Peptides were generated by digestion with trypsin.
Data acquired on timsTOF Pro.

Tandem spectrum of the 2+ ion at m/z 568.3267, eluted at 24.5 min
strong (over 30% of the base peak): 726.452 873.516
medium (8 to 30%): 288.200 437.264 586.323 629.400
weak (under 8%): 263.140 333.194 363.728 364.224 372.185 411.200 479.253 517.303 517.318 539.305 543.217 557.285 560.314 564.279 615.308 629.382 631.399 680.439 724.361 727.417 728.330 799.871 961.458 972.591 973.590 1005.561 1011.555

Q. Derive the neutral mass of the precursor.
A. It is 1134.639 Da, since (m/z − 1.00728) × 2 gives that value.

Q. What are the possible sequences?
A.
1. YVFPLIDLR (prob. 0.99)

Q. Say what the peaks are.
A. 263.140: b2 | 288.200: y2 | 363.728: y6(2+) | 437.264: y7(2+) | 629.400: y5 | 726.452: y6 | 873.516: y7 | 972.591: y8